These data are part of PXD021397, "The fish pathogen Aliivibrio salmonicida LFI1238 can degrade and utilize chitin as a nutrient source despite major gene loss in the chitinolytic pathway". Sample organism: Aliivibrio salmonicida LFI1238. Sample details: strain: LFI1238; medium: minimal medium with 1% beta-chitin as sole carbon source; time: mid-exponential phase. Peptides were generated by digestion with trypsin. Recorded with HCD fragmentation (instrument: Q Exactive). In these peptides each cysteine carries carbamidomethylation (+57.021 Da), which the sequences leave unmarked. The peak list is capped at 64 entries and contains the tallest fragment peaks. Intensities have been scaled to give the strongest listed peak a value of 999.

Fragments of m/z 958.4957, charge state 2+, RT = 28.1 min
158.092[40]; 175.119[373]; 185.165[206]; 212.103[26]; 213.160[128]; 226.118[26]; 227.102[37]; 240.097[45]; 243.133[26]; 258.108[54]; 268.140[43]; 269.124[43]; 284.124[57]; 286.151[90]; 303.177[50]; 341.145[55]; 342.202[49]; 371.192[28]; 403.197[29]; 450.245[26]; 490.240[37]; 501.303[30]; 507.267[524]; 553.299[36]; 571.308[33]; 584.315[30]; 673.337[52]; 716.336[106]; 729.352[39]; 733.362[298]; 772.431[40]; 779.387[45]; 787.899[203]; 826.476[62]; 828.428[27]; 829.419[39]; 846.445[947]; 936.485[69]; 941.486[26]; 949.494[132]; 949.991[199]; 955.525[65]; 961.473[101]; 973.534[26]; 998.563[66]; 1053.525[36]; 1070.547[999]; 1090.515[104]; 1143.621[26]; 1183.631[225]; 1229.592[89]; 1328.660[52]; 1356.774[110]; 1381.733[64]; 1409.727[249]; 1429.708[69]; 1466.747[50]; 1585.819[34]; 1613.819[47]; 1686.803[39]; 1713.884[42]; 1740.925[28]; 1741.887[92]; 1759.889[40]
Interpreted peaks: 175.119 y1 +R, 303.177 y2 +Q, 450.245 y3 +F, 507.267 y4 +G, 733.362 y6 +PE, 846.445 y7 +L, 961.473 y8 +D, 1090.515 y9 +E, 787.899 y13 2+, 213.160 b2 +VI, 342.202 b3 +E, 571.308 b5 +QT, 826.476 b7 +VR, 955.525 b8 +E, 1070.547 b9 +D, 1183.631 b10 +L, 1409.727 b12 +PE, 1466.747 b13 +G, 1613.819 b14 +F, 1741.887 b15 +Q, 158.092 y1-NH3, 286.151 y2-NH3, 490.240 y4-NH3, 716.336 y6-NH3, 828.428 y7-H2O, 829.419 y7-NH3, 1229.592 y10-NH3, 1328.660 y11-NH3, 1429.708 y12-NH3, 779.387 y13-NH3 2+, 1686.803 y14-NH3, 553.299 b5-H2O, 1053.525 b9-NH3, 185.165 a2, 1381.733 a12, 1585.819 a14, 1713.884 a15, 949.494 prec-H2O 2+, 949.991 prec-NH3 2+, 227.102 internal-PE, 240.097 internal-EQ-H2O, 243.133 internal-IE, 258.108 internal-EQ, 284.124 internal-PEG, 371.192 internal-IEQ
First choice: VIEQTVREDLPEGFQR, probability 0.99
Formula: C83H134N24O28; Monoisotopic mass: 1914.9799 Da; Precursor mass error: -1.6 ppm; Matched intensity: 89%; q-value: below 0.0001; Neutral mass: 1914.977 Da